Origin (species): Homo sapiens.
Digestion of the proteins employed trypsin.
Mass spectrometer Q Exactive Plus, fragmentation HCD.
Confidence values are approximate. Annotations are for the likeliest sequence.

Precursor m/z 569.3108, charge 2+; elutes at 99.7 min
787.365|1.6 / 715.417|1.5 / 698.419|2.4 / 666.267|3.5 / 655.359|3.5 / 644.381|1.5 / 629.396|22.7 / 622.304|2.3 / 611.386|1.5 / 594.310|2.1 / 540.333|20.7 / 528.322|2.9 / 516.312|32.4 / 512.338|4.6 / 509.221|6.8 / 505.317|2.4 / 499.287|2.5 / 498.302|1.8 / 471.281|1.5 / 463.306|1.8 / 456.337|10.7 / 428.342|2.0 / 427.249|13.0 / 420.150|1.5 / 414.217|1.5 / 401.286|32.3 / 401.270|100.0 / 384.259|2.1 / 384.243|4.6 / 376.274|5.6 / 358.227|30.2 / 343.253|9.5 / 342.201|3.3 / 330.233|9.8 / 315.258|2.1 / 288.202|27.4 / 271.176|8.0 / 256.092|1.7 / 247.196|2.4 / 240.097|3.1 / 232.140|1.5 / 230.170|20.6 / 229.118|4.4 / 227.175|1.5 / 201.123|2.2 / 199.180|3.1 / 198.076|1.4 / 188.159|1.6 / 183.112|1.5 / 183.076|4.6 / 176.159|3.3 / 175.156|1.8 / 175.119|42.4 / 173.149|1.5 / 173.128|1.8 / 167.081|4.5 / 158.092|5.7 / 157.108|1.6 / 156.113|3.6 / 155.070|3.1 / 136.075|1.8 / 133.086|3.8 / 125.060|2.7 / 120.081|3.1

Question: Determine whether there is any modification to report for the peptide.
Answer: Yes; a TMT 6/10/11-plex tag on the N-terminus and trioxidation on C2.

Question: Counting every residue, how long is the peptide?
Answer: 7 residues in total.

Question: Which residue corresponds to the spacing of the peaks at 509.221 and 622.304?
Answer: Peak-to-peak difference 113.083; matches leucine or isoleucine (L/I), residue mass 113.084.

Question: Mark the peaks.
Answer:
157.11 y1-H2O+
158.09 y1-NH3+
175.12 y1+
199.18 LL-CO internal
201.12 LD-CO internal
227.18 LL internal
229.12 LD internal
230.17 intact tag
271.18 y2-NH3+
288.20 y2+
330.23 a1+
342.20 LDL internal
358.23 b1+
384.26 y3-NH3+
401.29 y3+
498.30 y4-H2O+
499.29 y4-NH3+
509.22 b2+
516.31 y4+
594.31 a3+
611.39 y5-H2O+
622.30 b3+
629.40 y5+

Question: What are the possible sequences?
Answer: [TMT6plex]-QC[Trioxidation]LDLLR
Confidence: good

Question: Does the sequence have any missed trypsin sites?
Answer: It has none.

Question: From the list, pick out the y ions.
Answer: y1, y2, y3, y4 and y5.

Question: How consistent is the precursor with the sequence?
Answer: The error is +0.7 ppm, given a calculated m/z of 569.3104.

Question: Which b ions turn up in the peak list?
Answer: b1, b2 and b3.